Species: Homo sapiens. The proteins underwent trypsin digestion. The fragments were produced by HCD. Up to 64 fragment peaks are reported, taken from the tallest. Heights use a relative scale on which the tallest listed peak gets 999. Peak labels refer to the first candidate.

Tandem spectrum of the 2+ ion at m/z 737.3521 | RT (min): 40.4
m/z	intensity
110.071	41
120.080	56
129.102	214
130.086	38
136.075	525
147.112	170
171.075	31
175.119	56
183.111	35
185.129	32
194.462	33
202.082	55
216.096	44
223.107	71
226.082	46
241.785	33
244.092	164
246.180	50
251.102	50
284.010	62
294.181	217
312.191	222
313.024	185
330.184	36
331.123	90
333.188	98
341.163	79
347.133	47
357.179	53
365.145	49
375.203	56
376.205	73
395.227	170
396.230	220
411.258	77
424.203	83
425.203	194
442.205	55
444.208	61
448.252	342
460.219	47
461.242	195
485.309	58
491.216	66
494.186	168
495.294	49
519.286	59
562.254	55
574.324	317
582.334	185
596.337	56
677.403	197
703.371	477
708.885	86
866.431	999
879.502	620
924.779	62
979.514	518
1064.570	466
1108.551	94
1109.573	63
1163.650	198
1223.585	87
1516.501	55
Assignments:
m/z 136.075: imm Y
m/z 175.119: y1
m/z 202.082: internal SN
m/z 216.096: internal NE-CO
m/z 223.107: a2
m/z 226.082: internal NE-H2O
m/z 244.092: internal NE
m/z 251.102: b2
m/z 331.123: internal SNE
m/z 333.188: y3
m/z 347.133: b3-H2O
m/z 365.145: b3
m/z 425.203: y7-NH3(2+)
m/z 444.208: internal SNEL
m/z 461.242: y4
m/z 494.186: b4
m/z 574.324: y5
m/z 703.371: y6
m/z 866.431: y7
m/z 979.514: y8
m/z 1108.551: y9
Suggested sequence: YSNELYELQASR via the M+1 peak [strong, 90%]
Modifications: none
Explained intensity: 46%
Bond coverage: 9 of 11
Order not fixed by the main ion series: Y1-S2, A10-S11